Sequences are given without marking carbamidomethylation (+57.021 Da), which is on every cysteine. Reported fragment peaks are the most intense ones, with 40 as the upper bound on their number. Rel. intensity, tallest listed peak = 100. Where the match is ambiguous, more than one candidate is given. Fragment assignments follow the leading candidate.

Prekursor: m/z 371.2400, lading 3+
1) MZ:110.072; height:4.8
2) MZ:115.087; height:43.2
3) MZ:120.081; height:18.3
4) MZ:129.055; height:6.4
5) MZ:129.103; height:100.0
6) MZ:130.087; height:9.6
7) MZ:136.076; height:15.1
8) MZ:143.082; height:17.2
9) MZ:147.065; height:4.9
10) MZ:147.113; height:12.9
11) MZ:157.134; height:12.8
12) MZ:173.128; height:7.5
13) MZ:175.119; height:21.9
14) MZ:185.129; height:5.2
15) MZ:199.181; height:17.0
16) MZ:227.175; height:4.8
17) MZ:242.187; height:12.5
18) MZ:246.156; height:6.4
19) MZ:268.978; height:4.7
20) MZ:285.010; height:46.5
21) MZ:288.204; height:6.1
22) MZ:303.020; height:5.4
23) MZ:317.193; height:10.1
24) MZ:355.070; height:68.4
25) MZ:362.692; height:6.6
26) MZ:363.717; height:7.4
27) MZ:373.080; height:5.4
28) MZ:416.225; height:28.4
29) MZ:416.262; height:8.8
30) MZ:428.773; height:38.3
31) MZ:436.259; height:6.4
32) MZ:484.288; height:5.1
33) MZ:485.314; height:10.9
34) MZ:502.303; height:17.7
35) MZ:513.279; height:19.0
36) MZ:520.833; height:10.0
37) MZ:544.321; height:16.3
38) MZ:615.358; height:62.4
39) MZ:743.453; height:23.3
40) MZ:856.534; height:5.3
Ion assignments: y1 +R = 175.12, y2 +A = 246.16, y3 +A = 317.19, y4 +V = 416.26, y5 +Q = 544.32, y6 +A = 615.36, y7 +K = 743.45, y8 +L = 856.53, y8++ = 428.77, y9++ +I = 485.31, y10++ +A = 520.83, b2 +AA = 143.08, y7-NH3++ = 363.72, a2 = 115.09
Candidate sequences: {"AAILKAQVAAR": "90%"}
Elemental formula: C49H90N16O13 | Theoretical neutral mass: 1110.6873 Da | Share of listed intensity explained: 38% | Source protein: Small nuclear ribonucleoprotein Sm D3 (SNRPD3, P62318) | Species: Homo sapiens | Observed mass: 1110.698 Da | Residues whose order the peaks leave open: none

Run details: Origin (species): Homo sapiens. Conditions of this sample: strain: K562; material: nuclear fraction; extract: total protein; method: nanoLC-MS/MS Q Exactive Plus, data-dependent. The peptides come from proteins digested with trypsin. Fragmentation technique: HCD.